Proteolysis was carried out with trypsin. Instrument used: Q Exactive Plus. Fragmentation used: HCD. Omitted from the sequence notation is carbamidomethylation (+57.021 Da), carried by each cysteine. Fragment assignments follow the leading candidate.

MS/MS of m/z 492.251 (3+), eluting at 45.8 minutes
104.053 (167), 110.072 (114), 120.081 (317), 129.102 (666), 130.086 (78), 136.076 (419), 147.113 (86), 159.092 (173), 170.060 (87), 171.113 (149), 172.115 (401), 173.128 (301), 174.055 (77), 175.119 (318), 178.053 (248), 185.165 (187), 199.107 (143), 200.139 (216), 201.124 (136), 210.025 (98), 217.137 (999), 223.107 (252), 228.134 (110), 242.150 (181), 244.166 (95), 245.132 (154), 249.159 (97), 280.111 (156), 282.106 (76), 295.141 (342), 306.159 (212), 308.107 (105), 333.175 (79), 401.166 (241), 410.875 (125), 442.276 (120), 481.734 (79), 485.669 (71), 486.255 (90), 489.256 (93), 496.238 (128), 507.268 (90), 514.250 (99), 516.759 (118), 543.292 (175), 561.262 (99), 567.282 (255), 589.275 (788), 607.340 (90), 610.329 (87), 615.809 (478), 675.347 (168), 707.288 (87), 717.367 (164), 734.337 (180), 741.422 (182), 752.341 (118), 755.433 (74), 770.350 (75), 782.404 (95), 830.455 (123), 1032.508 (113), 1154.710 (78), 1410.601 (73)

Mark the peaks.
| m/z | ion |
|---|---|
| 104.053 | immonium M |
| 175.119 | y1 |
| 217.137 | a2 |
| 245.132 | b2 |
| 295.141 | y5(2+) |
| 306.159 | y2 |
| 401.166 | internal-PTSD |
| 410.875 | y11(3+) |
| 514.250 | internal-PTSDL |
| 516.759 | y9(2+) |
| 567.282 | y10(2+) |
| 589.275 | y5 |
| 615.809 | y11(2+) |
| 717.367 | y6 |
| 830.455 | y7 |
| 1032.508 | y9 |

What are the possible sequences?
#1 MIPTSDLKPGEMR (confident, 99%)